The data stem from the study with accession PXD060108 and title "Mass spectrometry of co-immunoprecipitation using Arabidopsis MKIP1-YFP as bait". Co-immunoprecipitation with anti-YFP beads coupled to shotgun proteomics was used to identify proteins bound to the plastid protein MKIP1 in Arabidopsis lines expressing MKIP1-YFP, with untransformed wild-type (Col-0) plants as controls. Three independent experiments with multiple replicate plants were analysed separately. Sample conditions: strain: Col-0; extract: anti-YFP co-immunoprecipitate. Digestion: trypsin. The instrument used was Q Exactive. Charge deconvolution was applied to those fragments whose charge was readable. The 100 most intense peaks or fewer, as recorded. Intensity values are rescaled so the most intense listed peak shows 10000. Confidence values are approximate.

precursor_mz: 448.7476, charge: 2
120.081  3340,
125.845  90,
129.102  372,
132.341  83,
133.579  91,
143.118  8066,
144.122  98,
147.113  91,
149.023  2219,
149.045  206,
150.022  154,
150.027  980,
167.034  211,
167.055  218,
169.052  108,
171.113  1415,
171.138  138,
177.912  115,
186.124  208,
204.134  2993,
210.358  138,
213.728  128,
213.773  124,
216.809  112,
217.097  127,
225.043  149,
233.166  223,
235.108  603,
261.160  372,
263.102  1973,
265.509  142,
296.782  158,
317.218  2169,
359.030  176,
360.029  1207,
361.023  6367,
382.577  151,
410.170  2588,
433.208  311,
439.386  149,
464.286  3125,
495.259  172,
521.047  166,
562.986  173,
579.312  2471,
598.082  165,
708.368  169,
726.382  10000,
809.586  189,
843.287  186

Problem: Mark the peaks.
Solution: 147.11: y1+, 204.13: y2+, 317.22: y3+, 464.29: y4+, 579.31: y5+, 726.38: y6+, 171.11: b2+, 433.21: b4+, 129.10: y1-H2O+, 186.12: y2-H2O+, 708.37: y6-H2O+, 143.12: a2+, 233.17: int. LF-CO, 235.11: int. FD-CO, 261.16: int. LF, 263.10: int. FD, 410.17: int. FDF, 120.08: immonium F, 144.12: a2+ M+1

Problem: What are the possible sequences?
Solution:
  GLFDFLGK, probability 99%

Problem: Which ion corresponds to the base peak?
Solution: The identity of the m/z 726.382 peak is y6+: the last 6 residues (FDFLGK), charge 1+.

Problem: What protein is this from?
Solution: Dehydrin COR47 (COR47, P31168), residues 33 to 40; number of other genes with the same peptide: 2.

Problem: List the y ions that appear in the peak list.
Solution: y1, y2, y3, y4, y5 and y6.